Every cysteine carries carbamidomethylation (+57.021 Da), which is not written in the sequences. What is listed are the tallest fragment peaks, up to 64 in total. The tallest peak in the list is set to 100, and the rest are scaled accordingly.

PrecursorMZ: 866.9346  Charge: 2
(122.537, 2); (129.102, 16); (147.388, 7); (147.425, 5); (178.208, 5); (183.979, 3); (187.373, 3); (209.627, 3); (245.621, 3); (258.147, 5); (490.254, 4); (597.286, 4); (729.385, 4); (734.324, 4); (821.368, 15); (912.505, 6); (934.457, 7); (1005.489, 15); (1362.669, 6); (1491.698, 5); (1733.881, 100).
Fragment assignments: y1-H2O 129.102, y2-NH3 258.147, y4 490.254, b5-H2O 597.286, y6 734.324, y7 821.368, b8 912.505, y8 934.457, y9 1005.489, y13 1491.698
Potential peptides:
1. KLEEDLALSEDTNQK [90%]
Formula: C72H121N19O30; Calculated monoisotopic mass: 1731.8527 Da; Precursor error: +1.1 ppm; Intensity explained: 36%; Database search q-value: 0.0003; Order taken from the database: K1-L2, E3-L6, E10-D11, T12-K15

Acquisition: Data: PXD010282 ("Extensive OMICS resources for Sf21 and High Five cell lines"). The study's record names Spodoptera frugiperda and Trichoplusia ni. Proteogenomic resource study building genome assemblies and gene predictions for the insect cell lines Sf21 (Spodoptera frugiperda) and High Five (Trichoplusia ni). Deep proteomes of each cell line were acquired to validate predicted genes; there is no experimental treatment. Experimental condition: strain: High Five; material: cells; extract: tryptic peptides, high pH reversed-phase prefractionated; method: MaxQuant Andromeda peak list, HCD FTMS. The digest was prepared with trypsin. Fragment peaks have been charge-reduced to 1+ wherever their charge could be determined.